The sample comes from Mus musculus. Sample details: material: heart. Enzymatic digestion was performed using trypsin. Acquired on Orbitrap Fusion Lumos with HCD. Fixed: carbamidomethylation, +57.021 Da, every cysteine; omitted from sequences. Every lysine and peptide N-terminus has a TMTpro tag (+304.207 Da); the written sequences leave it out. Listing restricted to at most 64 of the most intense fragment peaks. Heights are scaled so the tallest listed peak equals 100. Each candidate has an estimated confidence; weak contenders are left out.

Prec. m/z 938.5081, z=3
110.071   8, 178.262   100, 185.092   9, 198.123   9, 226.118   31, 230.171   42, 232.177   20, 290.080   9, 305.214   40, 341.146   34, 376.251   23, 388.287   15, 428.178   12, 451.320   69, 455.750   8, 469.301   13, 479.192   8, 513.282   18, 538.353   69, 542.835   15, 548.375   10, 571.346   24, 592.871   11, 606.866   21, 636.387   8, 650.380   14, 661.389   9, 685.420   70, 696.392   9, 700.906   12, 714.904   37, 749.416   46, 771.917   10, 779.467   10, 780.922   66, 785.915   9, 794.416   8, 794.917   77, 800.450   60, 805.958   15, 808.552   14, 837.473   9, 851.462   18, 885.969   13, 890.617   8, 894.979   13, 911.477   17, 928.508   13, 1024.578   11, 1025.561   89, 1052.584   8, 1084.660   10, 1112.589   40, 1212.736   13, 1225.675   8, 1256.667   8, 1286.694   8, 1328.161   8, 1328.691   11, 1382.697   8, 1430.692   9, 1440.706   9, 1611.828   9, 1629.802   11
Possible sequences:
1. AKEFGASECISPQDFSK - very high, 99%
Modified residues: only the fixed ones
Chemical formula: C106[13C]21H200N24[15N]6O38S
Calculated mass: 2812.4887 Da
Bonds covered: 16 of 16
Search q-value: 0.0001
Protein: Alcohol dehydrogenase class-3 (Adh5, P28474)
Location: 232-248
Labelled peaks: 185.092 (internal SP); 198.123 (internal PQ-CO); 226.118 (internal PQ); 290.080 (internal EC); 305.214 (whole tag); 341.146 (internal PQD); 376.251 (b1); 428.178 (internal SPQD); 451.320 (y1); 455.750 (y5-H2O++); 469.301 (b3++); 513.282 (y6++); 538.353 (y2); 542.835 (b4++); 571.346 (b5++); 606.866 (b6++); 650.380 (b7++); 685.420 (y3); 714.904 (b8++); 785.915 (b9-H2O++); 794.917 (b9++); 800.450 (y4); 808.552 (b2); 851.462 (b10++); 885.969 (b11-H2O++); 894.979 (b11++); 911.477 (y5-NH3); 928.508 (y5); 1025.561 (y6); 1084.660 (b4); 1112.589 (y7); 1212.736 (b6); 1225.675 (y8)